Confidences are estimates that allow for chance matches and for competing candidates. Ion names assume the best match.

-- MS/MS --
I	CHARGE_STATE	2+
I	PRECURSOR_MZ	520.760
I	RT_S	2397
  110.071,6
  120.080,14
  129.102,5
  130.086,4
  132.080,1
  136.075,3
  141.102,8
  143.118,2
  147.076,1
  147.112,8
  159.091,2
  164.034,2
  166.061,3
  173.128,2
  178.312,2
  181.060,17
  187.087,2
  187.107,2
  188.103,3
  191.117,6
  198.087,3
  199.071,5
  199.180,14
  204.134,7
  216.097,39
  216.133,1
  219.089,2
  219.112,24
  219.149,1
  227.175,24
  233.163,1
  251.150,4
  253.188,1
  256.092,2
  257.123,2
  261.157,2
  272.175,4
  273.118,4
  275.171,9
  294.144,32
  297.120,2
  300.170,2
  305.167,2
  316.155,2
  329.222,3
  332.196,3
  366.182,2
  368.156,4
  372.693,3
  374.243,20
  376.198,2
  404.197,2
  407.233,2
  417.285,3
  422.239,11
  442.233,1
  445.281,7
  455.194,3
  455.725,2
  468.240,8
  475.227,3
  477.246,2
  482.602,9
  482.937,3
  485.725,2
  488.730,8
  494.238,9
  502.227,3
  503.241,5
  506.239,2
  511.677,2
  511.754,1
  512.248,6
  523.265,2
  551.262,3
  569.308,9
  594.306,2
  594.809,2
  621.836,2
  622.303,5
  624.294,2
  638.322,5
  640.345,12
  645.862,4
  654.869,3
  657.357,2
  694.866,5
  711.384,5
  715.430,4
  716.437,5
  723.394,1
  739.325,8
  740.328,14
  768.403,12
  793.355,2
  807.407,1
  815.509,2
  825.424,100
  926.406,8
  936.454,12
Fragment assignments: 120.080 is immonium F | 129.102 is y1-H2O | 130.086 is y1-NH3 | 147.112 is y1 | 187.107 is y2-NH3 | 188.103 is a2 | 191.117 is int AF-CO | 198.087 is b2-H2O | 199.071 is b2-NH3 | 204.134 is y2 | 216.097 is b2 | 219.112 is int AF | 256.092 is b3-NH3 | 257.123 is int GGAA | 273.118 is b3 | 275.171 is y3 | 366.182 is int AFF | 422.239 is y4 | 477.246 is y10++ | 511.754 is p-H2O++ | 512.248 is p-NH3++ | 569.308 is y5 | 640.345 is y6 | 711.384 is y7 | 768.403 is y8 | 825.424 is y9 | 936.454 is y10-NH3
Sequences that fit:
- SQGGAAFFAGK: 99%
PTMs: none; Calculated mass: 1039.5087 Da; Intensity explained: 48%; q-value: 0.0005; Observed mass: 1039.505 Da

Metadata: Species in the dataset: Yarrowia lipolytica and Rhodotorula toruloides. Experimental condition: strain: IFO0880; material: cells; method: label-free data-dependent acquisition, Orbitrap Fusion Lumos. The peptides result from digestion with trypsin. Dissociation method: HCD.